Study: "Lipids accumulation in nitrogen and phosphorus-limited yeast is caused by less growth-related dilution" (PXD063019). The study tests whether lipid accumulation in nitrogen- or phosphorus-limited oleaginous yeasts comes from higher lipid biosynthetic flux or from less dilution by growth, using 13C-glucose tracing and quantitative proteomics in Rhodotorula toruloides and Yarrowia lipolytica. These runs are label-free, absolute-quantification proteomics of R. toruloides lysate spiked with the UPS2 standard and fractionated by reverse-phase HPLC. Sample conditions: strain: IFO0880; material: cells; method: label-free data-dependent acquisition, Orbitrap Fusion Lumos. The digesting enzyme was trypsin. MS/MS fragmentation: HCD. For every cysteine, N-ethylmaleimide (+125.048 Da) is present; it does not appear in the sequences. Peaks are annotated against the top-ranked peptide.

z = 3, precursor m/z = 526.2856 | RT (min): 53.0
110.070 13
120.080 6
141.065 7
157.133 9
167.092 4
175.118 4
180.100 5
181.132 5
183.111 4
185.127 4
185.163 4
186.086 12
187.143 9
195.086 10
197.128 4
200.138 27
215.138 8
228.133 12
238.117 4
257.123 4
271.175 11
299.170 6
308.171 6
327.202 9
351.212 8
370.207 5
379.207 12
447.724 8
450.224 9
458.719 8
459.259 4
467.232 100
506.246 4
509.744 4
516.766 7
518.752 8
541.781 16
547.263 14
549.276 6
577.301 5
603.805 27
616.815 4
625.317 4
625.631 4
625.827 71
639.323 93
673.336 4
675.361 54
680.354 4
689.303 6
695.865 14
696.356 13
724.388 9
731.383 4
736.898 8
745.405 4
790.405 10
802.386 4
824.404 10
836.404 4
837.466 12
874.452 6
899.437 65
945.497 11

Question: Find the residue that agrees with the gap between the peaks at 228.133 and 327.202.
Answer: Taking the difference yields 99.069, in agreement with valine (V), residue mass 99.068.

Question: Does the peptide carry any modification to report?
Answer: No.

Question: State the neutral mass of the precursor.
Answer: Neutral mass: 1575.835 Da; formula: (m/z − 1.00728) × 3.

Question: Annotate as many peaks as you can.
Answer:
175.118: y1
874.452: y7
945.497: y8
541.781: y9++
577.301: y10++
625.827: y11++
675.361: y12++
228.133: b2
327.202: b3
616.815: y11-H2O++
200.138: a2
110.070: immonium H

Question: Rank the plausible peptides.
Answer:
1. NLVPAHAEQELLSR - confident